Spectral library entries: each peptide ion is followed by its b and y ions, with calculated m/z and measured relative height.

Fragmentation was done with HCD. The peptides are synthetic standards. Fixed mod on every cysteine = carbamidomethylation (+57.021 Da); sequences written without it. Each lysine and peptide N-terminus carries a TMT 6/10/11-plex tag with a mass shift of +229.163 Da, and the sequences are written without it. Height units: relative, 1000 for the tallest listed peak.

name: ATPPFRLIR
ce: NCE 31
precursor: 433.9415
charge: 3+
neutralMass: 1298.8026
mzs: [175.12, 279.20, 288.20, 301.21, 352.73, 401.29, 402.26, 449.78, 450.27, 499.31, 500.31, 506.81, 563.35, 743.43, 801.51, 898.56]
intensities: [440, 20, 60, 130, 20, 170, 1000, 290, 320, 30, 120, 160, 260, 40, 30, 30]
assignment: ["y1", "y4^2", "y2", "b1", "y5^2", "y3", "b2", "y7^2", "b6^2", "b3", "y8^2", "b7^2", "b8^2", "b5", "y6", "y7"]

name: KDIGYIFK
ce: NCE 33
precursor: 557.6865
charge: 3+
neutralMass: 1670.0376
mzs: [294.22, 351.73, 376.28, 408.27, 436.78, 518.32, 523.34, 574.86, 587.43, 636.43, 648.39, 799.49, 856.51, 872.56, 969.60, 1035.62, 1084.62, 1148.71]
intensities: [40, 1000, 140, 180, 180, 400, 340, 290, 10, 130, 60, 40, 100, 10, 90, 30, 20, 20]
assignment: ["b1^2", "b2^2", "y1", "b3^2", "b4^2", "b5^2", "y2", "b6^2", "b1", "y3", "b7^2", "y4", "y5", "b4", "y6", "b5", "y7", "b6"]

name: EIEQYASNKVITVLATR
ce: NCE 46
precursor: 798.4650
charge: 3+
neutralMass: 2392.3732
mzs: [175.12, 276.17, 347.20, 359.21, 460.29, 472.30, 559.36, 601.34, 660.40, 729.40, 751.47, 761.42, 773.49, 810.95, 867.50, 872.56, 892.46, 918.02, 963.50, 1050.53, 1164.57, 1229.81, 1430.89]
intensities: [510, 100, 130, 1000, 110, 400, 140, 550, 120, 590, 30, 190, 160, 120, 50, 110, 190, 40, 120, 40, 60, 30, 30]
assignment: ["y1", "y2", "y3", "b1", "y4", "b2", "y5", "b3", "y6", "b4", "y12^2", "b9^2", "y7", "b10^2", "b11^2", "y8", "b5", "b12^2", "b6", "b7", "b8", "y9", "y11"]

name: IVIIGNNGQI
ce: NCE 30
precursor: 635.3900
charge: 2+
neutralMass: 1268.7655
mzs: [132.10, 260.16, 343.25, 442.32, 555.41, 668.49, 725.51, 839.56, 953.60, 1010.62]
intensities: [50, 90, 100, 300, 1000, 890, 260, 260, 110, 160]
assignment: ["y1", "y2", "b1", "b2", "b3", "b4", "b5", "b6", "b7", "b8"]

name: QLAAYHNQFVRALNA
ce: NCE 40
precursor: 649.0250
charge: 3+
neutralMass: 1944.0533
mzs: [120.08, 204.10, 358.23, 457.26, 471.31, 514.28, 542.35, 544.32, 578.31, 613.39, 643.39, 651.84, 701.38, 776.45, 779.43, 790.46, 814.95, 913.51, 918.52, 928.51, 1032.56, 1169.62, 1403.72]
intensities: [60, 30, 240, 110, 270, 130, 620, 60, 110, 1000, 100, 30, 30, 520, 20, 150, 20, 20, 180, 40, 240, 50, 20]
assignment: ["Imm-F", "y2", "b1", "b6^2", "b2", "b7^2", "b3", "y5", "b8^2", "b4", "y6", "b9^2", "b10^2", "b5", "b11^2", "y7", "b12^2", "b6", "y8", "b14^2", "y9", "y10", "y12"]

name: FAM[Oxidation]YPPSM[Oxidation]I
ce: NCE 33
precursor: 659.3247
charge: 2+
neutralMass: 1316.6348
mzs: [132.10, 279.14, 377.24, 448.28, 463.22, 560.27, 595.31, 723.34, 758.37, 855.43, 1039.51, 1186.55]
intensities: [10, 150, 70, 80, 90, 350, 550, 10, 1000, 30, 60, 10]
assignment: ["y1", "y2", "b1", "b2", "y4", "y5", "b3", "y6", "b4", "b5", "b7", "b8"]

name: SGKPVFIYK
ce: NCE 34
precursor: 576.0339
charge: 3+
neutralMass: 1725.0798
mzs: [317.20, 366.24, 374.22, 376.28, 414.77, 464.31, 498.31, 537.84, 539.34, 594.38, 652.42, 675.91, 676.94, 705.45, 731.48, 799.49, 898.56, 927.60, 995.61, 1074.67, 1187.76]
intensities: [140, 880, 50, 370, 70, 880, 40, 1000, 710, 650, 320, 150, 50, 120, 80, 320, 40, 30, 260, 30, 30]
assignment: ["b1", "b3^2", "b2", "y1", "b4^2", "b5^2", "y6^2", "b6^2", "y2", "b7^2", "y3", "b8^2", "y7^2", "y8^2", "b3", "y4", "y5", "b5", "y6", "b6", "b7"]

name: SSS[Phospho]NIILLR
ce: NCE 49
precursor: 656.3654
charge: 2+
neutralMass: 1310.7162
mzs: [175.12, 288.20, 317.20, 401.29, 404.23, 514.37, 627.46, 685.28, 741.50, 798.36]
intensities: [1000, 140, 250, 120, 100, 80, 40, 20, 20, 40]
assignment: ["y1", "y2", "b1", "y3", "b2", "y4", "y5", "b4", "y6", "b5"]